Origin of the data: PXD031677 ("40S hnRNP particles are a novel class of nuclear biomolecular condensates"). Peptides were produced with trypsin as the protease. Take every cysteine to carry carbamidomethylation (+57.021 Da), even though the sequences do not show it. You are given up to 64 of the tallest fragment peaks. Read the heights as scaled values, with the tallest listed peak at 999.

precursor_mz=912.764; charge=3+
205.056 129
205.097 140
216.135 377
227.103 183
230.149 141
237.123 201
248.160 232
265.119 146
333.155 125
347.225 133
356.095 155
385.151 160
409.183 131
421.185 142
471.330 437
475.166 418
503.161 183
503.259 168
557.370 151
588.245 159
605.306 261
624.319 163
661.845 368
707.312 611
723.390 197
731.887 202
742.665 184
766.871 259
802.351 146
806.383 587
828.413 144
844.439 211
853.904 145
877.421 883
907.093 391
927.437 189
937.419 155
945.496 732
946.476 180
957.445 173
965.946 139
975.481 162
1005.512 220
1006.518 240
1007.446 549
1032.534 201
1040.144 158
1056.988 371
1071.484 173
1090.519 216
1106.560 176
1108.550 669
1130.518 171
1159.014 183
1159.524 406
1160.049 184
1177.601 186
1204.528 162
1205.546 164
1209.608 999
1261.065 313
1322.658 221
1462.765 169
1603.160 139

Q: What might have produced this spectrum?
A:
1) SKGFGFVCFSSPEEATKAVTEMNGR (99%)

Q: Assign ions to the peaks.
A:
int(GF)	205.097
b2	216.135
int(PE)	227.103
int(TK)	230.149
int(GFGF)	409.183
y9^2+	503.259
y5-H2O	588.245
b6	624.319
y6	707.312
b7	723.390
y14^2+	766.871
y7	806.383
y16^2+	853.904
y8	877.421
precursor-NH3^3+	907.093
y17^2+	927.437
b18-NH3^2+	957.445
b18^2+	965.946
y9	1005.512
y9 isotope	1006.518
y18^2+	1007.446
y19^2+	1056.988
y10	1106.560
b21^2+	1130.518
y21^2+	1159.014
y21^2+ isotope	1159.524
y11	1177.601
b11	1204.528
y23^2+	1261.065